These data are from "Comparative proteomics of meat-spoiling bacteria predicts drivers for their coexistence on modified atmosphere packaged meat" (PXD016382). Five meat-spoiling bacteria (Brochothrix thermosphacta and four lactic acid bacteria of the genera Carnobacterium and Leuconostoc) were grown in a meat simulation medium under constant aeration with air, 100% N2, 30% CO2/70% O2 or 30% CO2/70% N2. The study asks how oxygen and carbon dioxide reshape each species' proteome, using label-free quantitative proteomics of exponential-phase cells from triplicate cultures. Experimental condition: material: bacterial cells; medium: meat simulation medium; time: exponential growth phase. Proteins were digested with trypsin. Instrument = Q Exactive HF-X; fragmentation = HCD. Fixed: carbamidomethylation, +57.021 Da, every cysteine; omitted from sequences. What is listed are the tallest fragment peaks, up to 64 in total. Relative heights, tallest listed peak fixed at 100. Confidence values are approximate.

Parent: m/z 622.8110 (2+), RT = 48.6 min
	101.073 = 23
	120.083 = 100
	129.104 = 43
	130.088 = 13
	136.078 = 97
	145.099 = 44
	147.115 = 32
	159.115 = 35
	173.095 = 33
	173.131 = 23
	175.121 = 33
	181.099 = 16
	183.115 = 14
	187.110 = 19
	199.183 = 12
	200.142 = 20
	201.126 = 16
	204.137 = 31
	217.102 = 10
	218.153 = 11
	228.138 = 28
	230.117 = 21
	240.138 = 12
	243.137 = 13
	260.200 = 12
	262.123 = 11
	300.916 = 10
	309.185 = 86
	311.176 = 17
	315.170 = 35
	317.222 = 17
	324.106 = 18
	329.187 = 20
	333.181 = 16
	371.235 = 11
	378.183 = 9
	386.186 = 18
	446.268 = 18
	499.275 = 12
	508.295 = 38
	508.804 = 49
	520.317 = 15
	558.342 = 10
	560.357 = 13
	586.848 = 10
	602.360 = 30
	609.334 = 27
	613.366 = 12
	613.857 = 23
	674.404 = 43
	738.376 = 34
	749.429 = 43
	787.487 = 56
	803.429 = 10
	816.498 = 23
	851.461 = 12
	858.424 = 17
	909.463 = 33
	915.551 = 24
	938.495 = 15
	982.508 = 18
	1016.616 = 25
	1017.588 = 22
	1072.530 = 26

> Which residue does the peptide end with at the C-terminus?
Lysine, symbol K.

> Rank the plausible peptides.
TAYCFGGVEIK - almost certain, 99%

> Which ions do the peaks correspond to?
147.115 y1, 260.200 y2, 602.360 y6, 749.429 y7, 909.463 y8, 1072.530 y9, 173.095 b2, 129.104 y1-H2O, 130.088 y1-NH3, 371.235 y3-H2O, 145.099 a2, 262.123 int. FGG, 120.083 imm. F, 136.078 imm. Y
Likely co-fragmented peptide: FTHISTGGGASLEYLEGK, 3+, precursor 622.99. Ions: 204.137 y2, 333.181 y3, 386.186 b3, 446.268 y4, 499.275 b4, 609.334 y5, 738.376 y6, 851.461 y7, 858.424 b9, 938.495 y8